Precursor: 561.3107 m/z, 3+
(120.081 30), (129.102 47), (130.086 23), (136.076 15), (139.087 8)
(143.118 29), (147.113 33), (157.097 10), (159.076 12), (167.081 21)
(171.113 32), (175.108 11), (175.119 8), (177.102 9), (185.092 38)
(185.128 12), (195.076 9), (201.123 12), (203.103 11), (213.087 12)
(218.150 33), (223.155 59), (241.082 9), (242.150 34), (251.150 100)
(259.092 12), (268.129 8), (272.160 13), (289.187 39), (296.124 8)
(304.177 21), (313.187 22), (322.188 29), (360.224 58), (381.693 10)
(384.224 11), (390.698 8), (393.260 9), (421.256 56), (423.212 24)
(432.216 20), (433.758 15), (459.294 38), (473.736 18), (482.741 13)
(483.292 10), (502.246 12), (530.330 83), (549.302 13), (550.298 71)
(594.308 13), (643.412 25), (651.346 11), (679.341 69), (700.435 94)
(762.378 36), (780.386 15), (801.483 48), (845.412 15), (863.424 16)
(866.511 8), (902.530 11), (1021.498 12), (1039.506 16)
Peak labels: 129.102 y1-18, 130.086 y1-17, 143.118 internal AV-28, 147.113 y1, 159.076 internal TG, 171.113 internal AV, 175.108 internal TT-28, 185.092 internal TT-18, 185.128 internal LA, 201.123 y2-17, 203.103 internal TT, 218.150 y2, 223.155 a2, 241.082 internal EE-18, 242.150 internal GLA, 251.150 b2, 259.092 internal EE, 272.160 y3-17, 289.187 y3, 304.177 b3-18, 313.187 internal AVAA, 322.188 b3, 360.224 y4, 381.693 b7-18^2, 390.698 b7^2, 393.260 a4, 421.256 b4, 432.216 b8-18^2, 459.294 y5, 482.741 b9-18^2, 530.330 y6, 550.298 b5, 643.412 y7, 651.346 a6, 679.341 b6, 700.435 y8, 762.378 b7-18, 780.386 b7, 801.483 y9, 863.424 b8-18, 902.530 y10, 1021.498 b10-18, 1039.506 b10
Call: HLAVEETTTGLAVAAAK (very high, 99%)
PTMs: none
Monoisotopic mass: 1680.9046 Da
Mass error: +3.3 ppm
Matched intensity: 83%
Cleavages seen: 15 of 16

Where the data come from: Source species: Roseburia intestinalis L1-82. Cleaved with trypsin. Which instrument and fragmentation? Q Exactive and HCD.